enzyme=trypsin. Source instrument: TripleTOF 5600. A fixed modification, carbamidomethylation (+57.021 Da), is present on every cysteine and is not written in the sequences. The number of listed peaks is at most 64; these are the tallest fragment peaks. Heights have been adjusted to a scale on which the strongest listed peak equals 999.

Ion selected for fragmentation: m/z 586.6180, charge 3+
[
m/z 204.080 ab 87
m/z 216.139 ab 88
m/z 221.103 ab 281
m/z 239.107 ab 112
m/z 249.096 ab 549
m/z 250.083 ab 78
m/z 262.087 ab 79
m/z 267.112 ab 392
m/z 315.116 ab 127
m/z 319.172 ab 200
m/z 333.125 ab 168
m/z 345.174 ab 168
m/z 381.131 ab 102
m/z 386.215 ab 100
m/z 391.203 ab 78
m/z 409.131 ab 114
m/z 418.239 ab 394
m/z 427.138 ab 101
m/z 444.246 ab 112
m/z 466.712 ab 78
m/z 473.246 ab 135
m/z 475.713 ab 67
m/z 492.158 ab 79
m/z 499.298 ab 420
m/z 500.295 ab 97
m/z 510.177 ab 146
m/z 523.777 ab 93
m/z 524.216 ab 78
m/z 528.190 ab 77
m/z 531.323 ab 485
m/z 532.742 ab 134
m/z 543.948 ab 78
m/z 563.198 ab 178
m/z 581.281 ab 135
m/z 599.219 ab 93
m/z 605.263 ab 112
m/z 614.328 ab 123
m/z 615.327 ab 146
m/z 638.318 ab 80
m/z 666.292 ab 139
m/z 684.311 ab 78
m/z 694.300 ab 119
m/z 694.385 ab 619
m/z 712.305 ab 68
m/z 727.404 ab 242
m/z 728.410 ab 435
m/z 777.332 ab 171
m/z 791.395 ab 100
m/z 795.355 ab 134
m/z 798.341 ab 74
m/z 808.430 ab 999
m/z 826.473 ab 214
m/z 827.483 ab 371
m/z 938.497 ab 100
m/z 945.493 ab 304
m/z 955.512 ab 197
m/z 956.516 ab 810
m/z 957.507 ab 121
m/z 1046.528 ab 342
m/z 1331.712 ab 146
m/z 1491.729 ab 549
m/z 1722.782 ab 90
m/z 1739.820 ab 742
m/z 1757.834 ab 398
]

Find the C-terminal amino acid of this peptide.
R = arginine.

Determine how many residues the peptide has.
15 residues in total.

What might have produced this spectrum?
EHCTAITHNYLVSGR
Certainty: 0.99

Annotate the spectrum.
319.172 y3 +SGR | 418.239 y4 +V | 531.323 y5 +L | 694.385 y6 +Y | 808.430 y7 +N | 945.493 y8 +H | 473.246 y8++ | 1046.528 y9 +T | 523.777 y9++ | 1331.712 y12 +TAI | 1491.729 y13 +C | 267.112 b2 +EH | 427.138 b3 +C | 528.190 b4 +T | 599.219 b5 +A | 712.305 b6 +I | 475.713 b8++ +TH | 532.742 b9++ +N | 791.395 y7-NH3 | 249.096 b2-H2O | 409.131 b3-H2O | 510.177 b4-H2O | 694.300 b6-H2O | 795.355 b7-H2O | 466.712 b8-H2O++ | 524.216 b9-NH3++ | 605.263 b10-H2O++ | 684.311 a6 | 1757.834 precursor | 262.087 internal CT | 333.125 internal CTA

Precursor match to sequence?
We calculate m/z 586.6178, so the error is +0.4 ppm.